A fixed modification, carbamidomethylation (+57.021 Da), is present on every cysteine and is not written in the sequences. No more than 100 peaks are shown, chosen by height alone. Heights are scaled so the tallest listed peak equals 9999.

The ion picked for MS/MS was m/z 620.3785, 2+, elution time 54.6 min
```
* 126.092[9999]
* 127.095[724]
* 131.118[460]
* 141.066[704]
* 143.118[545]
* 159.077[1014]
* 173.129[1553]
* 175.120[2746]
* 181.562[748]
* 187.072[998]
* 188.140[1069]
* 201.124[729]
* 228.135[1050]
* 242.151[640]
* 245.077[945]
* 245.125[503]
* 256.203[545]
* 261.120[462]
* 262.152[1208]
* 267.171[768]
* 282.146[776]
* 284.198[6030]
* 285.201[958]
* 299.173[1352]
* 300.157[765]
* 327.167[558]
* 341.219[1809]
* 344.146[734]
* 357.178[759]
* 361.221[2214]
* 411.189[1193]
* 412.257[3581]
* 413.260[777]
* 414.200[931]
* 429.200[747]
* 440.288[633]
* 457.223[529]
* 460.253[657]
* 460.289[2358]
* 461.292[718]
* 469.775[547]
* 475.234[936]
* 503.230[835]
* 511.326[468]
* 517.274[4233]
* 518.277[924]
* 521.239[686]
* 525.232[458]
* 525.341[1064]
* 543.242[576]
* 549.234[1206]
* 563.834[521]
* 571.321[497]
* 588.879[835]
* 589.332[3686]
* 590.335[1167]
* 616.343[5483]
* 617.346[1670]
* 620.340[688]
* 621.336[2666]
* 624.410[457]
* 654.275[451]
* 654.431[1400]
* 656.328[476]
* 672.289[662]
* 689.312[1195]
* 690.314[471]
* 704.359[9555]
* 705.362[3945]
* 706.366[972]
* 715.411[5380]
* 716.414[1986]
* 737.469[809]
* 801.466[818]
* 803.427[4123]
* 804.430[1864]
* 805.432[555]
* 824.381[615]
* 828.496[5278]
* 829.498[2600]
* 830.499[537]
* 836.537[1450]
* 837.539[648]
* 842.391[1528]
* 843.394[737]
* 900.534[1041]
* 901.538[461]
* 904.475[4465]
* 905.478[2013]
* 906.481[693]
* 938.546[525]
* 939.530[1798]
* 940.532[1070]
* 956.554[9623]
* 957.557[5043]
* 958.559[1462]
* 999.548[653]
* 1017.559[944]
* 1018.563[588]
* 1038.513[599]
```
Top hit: LK(ac)QLVVGGLDR
Est. probability: 0.99
Mods: acetylation on K2 | Formula: C55H98N16O16 | Calculated mass: 1238.7347 Da | Error: +6.3 ppm | Explained intensity: 50% | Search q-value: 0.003 | Taxon: Saccharomyces cerevisiae | Order taken from the database: G8-D10
Annotated peaks: 126.092 (imm. K(ac)-NH3); 127.095 (imm. K(ac)-NH3 isotope); 143.118 (imm. K(ac)); 175.120 (y1); 228.135 (internal-GGL); 256.203 (a2); 267.171 (b2-NH3); 284.198 (b2); 285.201 (b2 isotope); 341.219 (internal-QLV); 412.257 (b3); 413.260 (b3 isotope); 440.288 (internal-QLVV); 460.253 (y4); 469.775 (y9-H2O++); 511.326 (internal-K(ac)QLV); 517.274 (y5); 518.277 (y5 isotope); 525.341 (b4); 563.834 (y10++); 616.343 (y6); 617.346 (y6 isotope); 624.410 (b5); 715.411 (y7); 716.414 (y7 isotope); 828.496 (y8); 829.498 (y8 isotope); 830.499 (y8 2nd isotope); 938.546 (y9-H2O); 939.530 (y9-NH3); 940.532 (y9-NH3 isotope); 956.554 (y9); 957.557 (y9 isotope); 958.559 (y9 2nd isotope)

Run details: organism=Saccharomyces cerevisiae. Digestion enzyme: trypsin. Measured on Orbitrap Eclipse (HCD).